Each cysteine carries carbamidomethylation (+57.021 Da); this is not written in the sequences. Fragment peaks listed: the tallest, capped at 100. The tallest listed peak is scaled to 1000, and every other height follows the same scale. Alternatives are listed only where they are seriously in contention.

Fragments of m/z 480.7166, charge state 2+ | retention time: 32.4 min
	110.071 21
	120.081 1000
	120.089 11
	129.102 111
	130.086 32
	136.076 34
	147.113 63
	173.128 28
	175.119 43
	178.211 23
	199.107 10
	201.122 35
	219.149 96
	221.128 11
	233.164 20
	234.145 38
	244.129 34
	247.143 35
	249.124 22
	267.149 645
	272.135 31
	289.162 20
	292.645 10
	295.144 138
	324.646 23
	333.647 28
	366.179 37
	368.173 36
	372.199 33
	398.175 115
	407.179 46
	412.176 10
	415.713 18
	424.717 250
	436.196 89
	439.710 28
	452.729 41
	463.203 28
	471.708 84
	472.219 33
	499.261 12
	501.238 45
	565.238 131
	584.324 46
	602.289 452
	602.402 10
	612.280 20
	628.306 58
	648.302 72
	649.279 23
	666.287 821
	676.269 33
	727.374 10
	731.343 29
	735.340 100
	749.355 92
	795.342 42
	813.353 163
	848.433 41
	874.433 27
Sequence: FFTEM(ox)NR (99%)
Mods: oxidation on M5
Molecular formula: C42H61N11O13S
Mass error: +1.6 ppm
Intensity explained: 72%
Bonds covered: 6 of 6
Order not shown by the fragments: none
Peaks accounted for:
175.119 → y1+
289.162 → y2+
436.196 → y3+
565.238 → y4+
666.287 → y5+
333.647 → y5++
813.353 → y6+
407.179 → y6++
295.144 → b2+
272.135 → y2-NH3+
372.199 → y3-CH4SO+
501.238 → y4-CH4SO+
602.289 → y5-CH4SO+
324.646 → y5-H2O++
749.355 → y6-CH4SO+
795.342 → y6-H2O+
398.175 → y6-H2O++
267.149 → a2+
471.708 → p-H2O++
221.128 → internal-FT-CO
249.124 → internal-FT
120.081 → F immonium

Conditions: Experimental condition: run type: standard; material: synthetic tryptic peptide pool. Setup: Orbitrap Fusion ETD, HCD. Origin: chemical peptide synthesis.